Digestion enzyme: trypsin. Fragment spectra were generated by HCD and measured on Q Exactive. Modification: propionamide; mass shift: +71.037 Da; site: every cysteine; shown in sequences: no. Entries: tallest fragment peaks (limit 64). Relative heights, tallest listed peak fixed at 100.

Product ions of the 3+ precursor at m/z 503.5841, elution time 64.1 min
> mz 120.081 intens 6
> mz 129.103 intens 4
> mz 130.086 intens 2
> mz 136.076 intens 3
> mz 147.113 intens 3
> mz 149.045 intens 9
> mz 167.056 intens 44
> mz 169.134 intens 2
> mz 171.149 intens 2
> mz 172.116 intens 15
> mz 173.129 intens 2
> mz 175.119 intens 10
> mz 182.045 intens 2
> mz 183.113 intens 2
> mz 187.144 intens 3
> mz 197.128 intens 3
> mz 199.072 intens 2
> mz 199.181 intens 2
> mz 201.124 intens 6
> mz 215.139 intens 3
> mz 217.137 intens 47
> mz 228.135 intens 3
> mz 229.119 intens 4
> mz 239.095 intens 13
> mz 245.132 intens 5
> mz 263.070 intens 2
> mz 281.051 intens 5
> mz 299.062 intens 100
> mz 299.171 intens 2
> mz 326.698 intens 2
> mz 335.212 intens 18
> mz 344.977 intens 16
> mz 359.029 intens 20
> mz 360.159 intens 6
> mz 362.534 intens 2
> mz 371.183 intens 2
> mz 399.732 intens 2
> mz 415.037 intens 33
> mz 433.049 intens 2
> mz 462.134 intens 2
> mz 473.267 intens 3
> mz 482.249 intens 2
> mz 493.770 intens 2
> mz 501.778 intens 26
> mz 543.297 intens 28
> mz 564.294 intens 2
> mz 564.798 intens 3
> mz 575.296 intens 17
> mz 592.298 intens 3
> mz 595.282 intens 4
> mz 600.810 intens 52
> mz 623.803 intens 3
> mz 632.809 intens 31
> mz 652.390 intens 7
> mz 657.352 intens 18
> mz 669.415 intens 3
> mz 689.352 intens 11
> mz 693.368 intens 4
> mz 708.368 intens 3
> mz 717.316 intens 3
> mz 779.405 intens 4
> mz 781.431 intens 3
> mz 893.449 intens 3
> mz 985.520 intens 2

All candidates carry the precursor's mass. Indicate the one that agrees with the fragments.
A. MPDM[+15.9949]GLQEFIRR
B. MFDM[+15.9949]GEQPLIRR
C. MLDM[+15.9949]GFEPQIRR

MLDM[+15.9949]GFEPQIRR, labeled C. Matching b and y ions: 2 for A, 2 for B and 11 for C.

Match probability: 99%
Peak assignments: F immonium = 120.08, y1 = 175.12, a2 = 217.14, b2 = 245.13, y5-NH3 2+ = 326.70, y5 2+ = 335.21, b3 = 360.16, y6 2+ = 399.73, y7 2+ = 473.27, precursor-CH4SO 3+ = 482.25, y8 2+ = 501.78, y9-CH4SO 2+ = 543.30, y9 2+ = 575.30, y10-CH4SO 2+ = 600.81, y10-H2O 2+ = 623.80, y10 2+ = 632.81, y5-NH3 = 652.39, y11-CH4SO 2+ = 657.35, y5 = 669.42, y11 2+ = 689.35, y6-NH3 = 781.43, y8-NH3 = 985.52